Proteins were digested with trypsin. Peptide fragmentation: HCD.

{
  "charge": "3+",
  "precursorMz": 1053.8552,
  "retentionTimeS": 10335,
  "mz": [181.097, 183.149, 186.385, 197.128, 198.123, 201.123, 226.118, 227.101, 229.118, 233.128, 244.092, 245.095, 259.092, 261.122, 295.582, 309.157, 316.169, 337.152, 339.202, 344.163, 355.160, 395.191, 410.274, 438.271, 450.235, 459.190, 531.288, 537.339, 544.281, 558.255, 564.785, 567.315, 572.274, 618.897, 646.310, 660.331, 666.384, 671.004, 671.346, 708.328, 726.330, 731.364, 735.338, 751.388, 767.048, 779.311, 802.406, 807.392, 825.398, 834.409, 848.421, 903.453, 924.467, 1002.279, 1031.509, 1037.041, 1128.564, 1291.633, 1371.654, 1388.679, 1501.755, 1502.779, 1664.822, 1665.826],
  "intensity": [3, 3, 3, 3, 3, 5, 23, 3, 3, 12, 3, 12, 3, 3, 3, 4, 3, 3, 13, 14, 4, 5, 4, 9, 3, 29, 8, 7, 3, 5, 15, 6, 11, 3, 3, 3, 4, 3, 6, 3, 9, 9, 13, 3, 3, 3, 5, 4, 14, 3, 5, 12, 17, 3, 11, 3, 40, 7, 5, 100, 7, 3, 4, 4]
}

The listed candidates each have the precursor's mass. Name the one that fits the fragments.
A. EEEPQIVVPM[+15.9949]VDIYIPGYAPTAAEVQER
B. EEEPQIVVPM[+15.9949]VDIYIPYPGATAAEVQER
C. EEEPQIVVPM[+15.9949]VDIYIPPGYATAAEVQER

(B)
A count of matched b and y ions gives 15 for A, 17 for B and 15 for C.

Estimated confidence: very strong, 99%
Assigned peaks:
197.128 int VP
198.123 int PQ-CO
201.123 int DI-CO
226.118 int PQ
227.101 int EP
229.118 int DI
233.128 int PY-CO
245.095 int PM[+15.9949]
259.092 b2
261.122 int PY
337.152 int EPQ-H2O
339.202 int PQI
344.163 int VPM[+15.9949]
355.160 int EPQ
438.271 int PQIV
459.190 int PM[+15.9949]VD
531.288 y4
537.339 int PQIVV
564.785 y11 2+
572.274 int PM[+15.9949]VDI
660.331 y5
726.330 b6
731.364 y6
735.338 int PM[+15.9949]VDIY
751.388 y14 2+
802.406 y7
807.392 b7-H2O
825.398 b7
903.453 y8
924.467 b8
1031.509 y10
1128.564 y11
1291.633 y12
1371.654 y13-NH3
1388.679 y13
1501.755 y14
1664.822 y15
1665.826 y15 13C